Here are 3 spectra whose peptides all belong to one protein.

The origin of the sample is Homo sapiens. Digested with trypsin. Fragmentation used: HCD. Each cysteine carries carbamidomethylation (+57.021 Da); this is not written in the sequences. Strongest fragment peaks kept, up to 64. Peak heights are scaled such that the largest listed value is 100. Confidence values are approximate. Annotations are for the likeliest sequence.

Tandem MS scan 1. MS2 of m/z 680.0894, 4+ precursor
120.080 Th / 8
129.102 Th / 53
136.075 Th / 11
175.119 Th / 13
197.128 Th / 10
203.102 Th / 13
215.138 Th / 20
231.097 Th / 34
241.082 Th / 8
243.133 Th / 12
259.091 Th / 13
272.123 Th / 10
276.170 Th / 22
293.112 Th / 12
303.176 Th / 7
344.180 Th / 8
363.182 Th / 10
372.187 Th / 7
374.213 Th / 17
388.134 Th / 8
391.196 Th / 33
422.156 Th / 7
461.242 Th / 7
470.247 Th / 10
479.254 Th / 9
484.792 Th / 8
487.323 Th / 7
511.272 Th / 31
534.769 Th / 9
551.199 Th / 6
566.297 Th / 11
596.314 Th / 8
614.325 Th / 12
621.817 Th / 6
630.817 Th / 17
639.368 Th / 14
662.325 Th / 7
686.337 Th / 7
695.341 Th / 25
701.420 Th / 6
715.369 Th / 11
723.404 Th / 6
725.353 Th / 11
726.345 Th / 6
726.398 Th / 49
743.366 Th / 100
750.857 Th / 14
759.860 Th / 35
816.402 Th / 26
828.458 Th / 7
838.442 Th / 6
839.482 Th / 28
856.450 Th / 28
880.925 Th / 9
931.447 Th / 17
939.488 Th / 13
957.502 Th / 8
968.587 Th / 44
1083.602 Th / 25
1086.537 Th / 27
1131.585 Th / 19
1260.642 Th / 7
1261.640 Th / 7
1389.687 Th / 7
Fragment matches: {"y1": 175.119, "y2": 303.176, "y3": 374.213, "y4": 511.272, "y5": 639.368, "y6": 726.398, "y7": 839.482, "y9": 1131.585, "y9++": 566.297, "y10++": 630.817, "y11++": 695.341, "y12++": 759.860, "y13++": 816.402, "y14++": 880.925, "y15++": 931.447, "b5": 614.325, "b6": 743.366, "b6++": 372.187, "b7": 856.450, "b8": 957.502, "b8++": 479.254, "b9": 1086.537, "y10-H2O++": 621.817, "y11-H2O++": 686.337, "y12-H2O++": 750.857, "b5-H2O": 596.314, "b6-H2O": 725.353, "b6-NH3": 726.345, "b6-H2O++": 363.182, "b7-H2O": 838.442, "b8-H2O": 939.488, "b8-H2O++": 470.247, "b9-H2O++": 534.769, "a6": 715.369, "a7": 828.458, "int IT-H2O": 197.128, "int TE-CO": 203.102, "int IT": 215.138, "int TE": 231.097, "int EE-H2O": 241.082, "int EI": 243.133, "int EE": 259.091, "int EY": 293.112, "int TEI": 344.180, "int EEE": 388.134, "int EEY": 422.156, "int EEEY": 551.199, "imm(Y)": 136.075}
Best candidate: QREVTEITEIEEEYEISKHAQR (0.99)

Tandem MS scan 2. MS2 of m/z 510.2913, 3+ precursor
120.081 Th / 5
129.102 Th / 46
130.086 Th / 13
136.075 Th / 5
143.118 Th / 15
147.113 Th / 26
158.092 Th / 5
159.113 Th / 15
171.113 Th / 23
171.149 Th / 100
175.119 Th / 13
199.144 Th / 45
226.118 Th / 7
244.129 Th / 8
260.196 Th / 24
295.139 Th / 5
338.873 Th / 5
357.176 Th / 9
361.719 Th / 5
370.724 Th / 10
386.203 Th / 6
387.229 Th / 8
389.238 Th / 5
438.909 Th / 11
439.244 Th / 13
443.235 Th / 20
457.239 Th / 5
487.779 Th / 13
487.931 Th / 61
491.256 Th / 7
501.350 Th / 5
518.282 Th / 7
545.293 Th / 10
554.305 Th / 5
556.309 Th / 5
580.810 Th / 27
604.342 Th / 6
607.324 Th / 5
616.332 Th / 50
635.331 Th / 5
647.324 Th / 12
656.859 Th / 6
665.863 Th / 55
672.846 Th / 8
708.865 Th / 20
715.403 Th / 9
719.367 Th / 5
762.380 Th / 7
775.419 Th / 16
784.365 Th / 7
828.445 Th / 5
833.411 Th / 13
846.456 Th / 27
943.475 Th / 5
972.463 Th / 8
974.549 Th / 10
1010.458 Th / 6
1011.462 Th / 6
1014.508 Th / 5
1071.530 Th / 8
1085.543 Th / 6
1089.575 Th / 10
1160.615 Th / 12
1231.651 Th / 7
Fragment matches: {"y1": 147.113, "y2": 260.196, "y3": 389.238, "y4": 518.282, "y5": 647.324, "y6": 775.419, "y7": 846.456, "y8": 974.549, "y8++": 487.779, "y9": 1089.575, "y9++": 545.293, "y10": 1160.615, "y10++": 580.810, "y11": 1231.651, "y11++": 616.332, "y12++": 665.863, "y13++": 715.403, "b2": 199.144, "b12++": 635.331, "y1-H2O": 129.102, "y1-NH3": 130.086, "y7-H2O": 828.445, "y11-H2O++": 607.324, "y12-H2O++": 656.859, "a2": 171.149, "int VA-CO": 143.118, "int VA": 171.113, "int DK": 244.129, "int VAAD": 357.176, "int AADK": 386.203}
Best candidate: VVVAADKAKEQ[+0.9840]ELK (0.99)

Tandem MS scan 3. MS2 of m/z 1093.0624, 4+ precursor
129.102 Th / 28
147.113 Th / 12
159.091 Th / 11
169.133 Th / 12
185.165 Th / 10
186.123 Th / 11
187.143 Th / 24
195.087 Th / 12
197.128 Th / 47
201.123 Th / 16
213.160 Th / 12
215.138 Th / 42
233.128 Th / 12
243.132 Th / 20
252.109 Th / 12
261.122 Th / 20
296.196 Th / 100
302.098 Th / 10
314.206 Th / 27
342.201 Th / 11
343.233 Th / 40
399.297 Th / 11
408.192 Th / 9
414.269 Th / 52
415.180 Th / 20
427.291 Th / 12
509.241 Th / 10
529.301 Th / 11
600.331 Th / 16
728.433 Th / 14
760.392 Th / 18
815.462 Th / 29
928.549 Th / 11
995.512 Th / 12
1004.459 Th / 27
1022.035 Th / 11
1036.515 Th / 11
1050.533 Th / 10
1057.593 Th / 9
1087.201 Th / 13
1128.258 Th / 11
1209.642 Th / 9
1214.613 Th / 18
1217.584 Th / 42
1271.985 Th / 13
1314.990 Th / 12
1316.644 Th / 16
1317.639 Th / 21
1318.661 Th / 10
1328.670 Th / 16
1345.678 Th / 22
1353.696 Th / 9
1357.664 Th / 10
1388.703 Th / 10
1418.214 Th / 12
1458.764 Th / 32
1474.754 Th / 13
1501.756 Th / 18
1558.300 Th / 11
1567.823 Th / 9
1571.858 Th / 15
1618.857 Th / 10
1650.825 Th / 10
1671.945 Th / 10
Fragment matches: {"y1": 147.113, "y3": 343.233, "y4": 414.269, "y5": 529.301, "y6": 600.331, "y7": 728.433, "y8": 815.462, "y9": 928.549, "y10": 1057.593, "y12": 1345.678, "y13": 1458.764, "y14": 1571.858, "y18++": 1022.035, "y25++": 1418.214, "y26++": 1474.754, "y34+++": 1271.985, "y35+++": 1314.990, "b2": 215.138, "b3": 314.206, "b4": 427.291, "b32+++": 1214.613, "y1-H2O": 129.102, "y12-NH3": 1328.670, "y28-H2O++": 1558.300, "b2-H2O": 197.128, "b3-H2O": 296.196, "b28-H2O++": 1567.823, "a2": 187.143, "a4": 399.297, "int VL-CO": 185.165, "int GK": 186.123, "int TV": 201.123, "int VL": 213.160, "int PY-CO": 233.128, "int LE": 243.132, "int PY": 261.122, "int EGD": 302.098, "int VLE": 342.201, "int PYF": 408.192, "int LEGD": 415.180, "int PYFT": 509.241}
Best candidate: LTVLEGDPYFTGKLQDYTGVEKDEVILQCEISKADAPVK (0.99)

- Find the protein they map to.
  Titin (TTN, Q8WZ42).